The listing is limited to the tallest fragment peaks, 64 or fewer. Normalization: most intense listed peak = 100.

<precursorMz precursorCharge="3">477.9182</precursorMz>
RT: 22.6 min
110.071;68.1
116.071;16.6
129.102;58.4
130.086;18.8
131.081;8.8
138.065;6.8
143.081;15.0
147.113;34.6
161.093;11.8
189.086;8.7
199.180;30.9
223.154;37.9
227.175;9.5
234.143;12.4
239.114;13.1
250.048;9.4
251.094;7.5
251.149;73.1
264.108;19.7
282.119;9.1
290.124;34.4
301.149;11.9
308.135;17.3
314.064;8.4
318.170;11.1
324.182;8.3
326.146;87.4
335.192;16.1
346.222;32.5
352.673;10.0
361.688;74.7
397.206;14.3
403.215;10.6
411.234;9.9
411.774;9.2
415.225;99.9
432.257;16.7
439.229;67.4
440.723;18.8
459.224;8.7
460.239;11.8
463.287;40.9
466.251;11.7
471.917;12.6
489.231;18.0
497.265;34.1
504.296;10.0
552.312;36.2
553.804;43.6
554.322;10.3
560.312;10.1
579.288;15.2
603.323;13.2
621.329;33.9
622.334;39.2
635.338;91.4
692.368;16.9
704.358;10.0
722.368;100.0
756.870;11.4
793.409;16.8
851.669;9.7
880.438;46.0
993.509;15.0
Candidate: STHLLSASGDKTSK, confident
Error: -2.6 ppm | Matched intensity: 80% | Backbone bonds with an ion: 11 of 13 | Source protein: WD repeat-containing protein 1 (WDR1, O75083) | Location: 246-259 | Organism: Homo sapiens | Observed mass: 1430.733 Da
Assignments: [(110.071, "immonium H"), (129.102, "y1-H2O"), (130.086, "y1-NH3"), (147.113, "y1"), (161.093, "a2"), (189.086, "b2"), (199.180, "internal LL-CO"), (223.154, "internal HL-CO"), (227.175, "internal LL"), (234.143, "y2"), (239.114, "internal TH"), (251.149, "internal HL"), (301.149, "internal GDK"), (308.135, "b3-H2O"), (318.170, "y6++"), (326.146, "b3"), (335.192, "y3"), (361.688, "y7++"), (397.206, "y8++"), (411.234, "a4"), (415.225, "y12+++"), (439.229, "b4"), (440.723, "y9++"), (463.287, "y4"), (471.917, "parent-H2O+++"), (497.265, "y10++"), (552.312, "b5"), (553.804, "y11++"), (560.312, "y5-H2O"), (621.329, "b6-H2O"), (622.334, "y12++"), (635.338, "y6"), (692.368, "b7-H2O"), (704.358, "y7-H2O"), (722.368, "y7"), (793.409, "y8"), (880.438, "y9"), (993.509, "y10")]

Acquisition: Organism of origin: Homo sapiens. Fragmentation type: HCD.